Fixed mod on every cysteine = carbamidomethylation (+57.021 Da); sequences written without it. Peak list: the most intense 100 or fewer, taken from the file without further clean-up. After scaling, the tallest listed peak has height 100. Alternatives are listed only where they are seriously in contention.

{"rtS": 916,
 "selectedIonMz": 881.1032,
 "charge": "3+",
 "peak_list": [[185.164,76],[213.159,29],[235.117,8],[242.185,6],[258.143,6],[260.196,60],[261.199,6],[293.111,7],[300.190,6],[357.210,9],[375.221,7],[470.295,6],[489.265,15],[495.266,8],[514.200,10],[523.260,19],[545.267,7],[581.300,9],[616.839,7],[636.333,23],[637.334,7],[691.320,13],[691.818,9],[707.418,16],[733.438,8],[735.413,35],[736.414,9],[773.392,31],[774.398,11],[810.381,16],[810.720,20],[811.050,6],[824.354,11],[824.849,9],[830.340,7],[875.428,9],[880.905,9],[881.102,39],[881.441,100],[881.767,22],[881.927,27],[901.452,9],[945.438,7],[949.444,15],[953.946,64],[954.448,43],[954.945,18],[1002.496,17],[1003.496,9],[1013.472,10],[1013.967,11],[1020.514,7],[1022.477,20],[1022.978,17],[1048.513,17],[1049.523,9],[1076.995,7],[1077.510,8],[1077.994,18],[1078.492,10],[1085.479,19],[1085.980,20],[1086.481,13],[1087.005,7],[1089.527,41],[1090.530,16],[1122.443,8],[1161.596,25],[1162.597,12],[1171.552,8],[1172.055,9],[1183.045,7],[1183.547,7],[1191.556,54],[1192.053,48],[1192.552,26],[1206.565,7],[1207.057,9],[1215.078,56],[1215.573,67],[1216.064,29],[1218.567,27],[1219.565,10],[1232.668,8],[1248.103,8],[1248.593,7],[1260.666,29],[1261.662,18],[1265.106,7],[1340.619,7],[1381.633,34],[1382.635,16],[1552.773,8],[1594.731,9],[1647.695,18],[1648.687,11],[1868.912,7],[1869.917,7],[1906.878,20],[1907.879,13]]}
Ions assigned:
185.164	a2
213.159	b2
235.117	HP internal
242.185	y2-H2O
258.143	SGI internal
260.196	y2
261.199	y2 M+1
293.111	YE internal
300.190	b3
357.210	b4
375.221	y3
470.295	b5
489.265	y4
514.200	HFND internal
545.267	y9(2+)
581.300	b13(2+)
636.333	y5
637.334	y5 M+1
691.320	y11(2+)
691.818	y11(2+) M+1
707.418	a7
735.413	b7
736.414	b7 M+1
773.392	y6
774.398	y6 M+1
810.381	y23(3+)
810.720	y23(3+) M+1
811.050	y23(3+) M+2
875.428	p-NH3(3+)
881.102	p(3+)
881.441	p(3+) M+1
881.767	p(3+) M+2
901.452	y7
953.946	y18(2+)
954.448	y18(2+) M+1
954.945	y18(2+) M+2
1002.496	y8
1003.496	y8 M+1
1013.472	y19-H2O(2+)
1013.967	y19-H2O(2+) M+1
1022.477	y19(2+)
1022.978	y19(2+) M+1
1077.510	y20-H2O(2+)
1077.994	y20-NH3(2+)
1078.492	y20-NH3(2+) M+1
1089.527	y9
1090.530	y9 M+1
1161.596	b13
1162.597	b13 M+1
1171.552	y22(2+)
1172.055	y22(2+) M+1
1183.045	b23-NH3(2+)
1183.547	b23-NH3(2+) M+1
1191.556	b23(2+)
1192.053	b23(2+) M+1
1192.552	b23(2+) M+2
1215.078	y23(2+)
1215.573	y23(2+) M+1
1216.064	y23(2+) M+2
1218.567	y10
1219.565	y10 M+1
1232.668	a14
1248.103	b24(2+)
1260.666	b14
1261.662	b14 M+1
1381.633	y11
1382.635	y11 M+1
1552.773	b16
1594.731	y14
1868.912	b19
1869.917	b19 M+1
1906.878	y18
1907.879	y18 M+1
Leading candidate: LVSGIQHPGSAGGVYESTQHFNDIK (99%)
Share of listed intensity explained: 83%; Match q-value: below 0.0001; Neutral mass: 2640.288 Da

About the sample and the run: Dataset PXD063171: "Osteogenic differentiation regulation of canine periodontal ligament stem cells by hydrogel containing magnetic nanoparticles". The sample was taken from Canis lupus lupus. The sample: material: periodontal ligament stem cells. The proteins underwent trypsin digestion. Spectra from Q Exactive.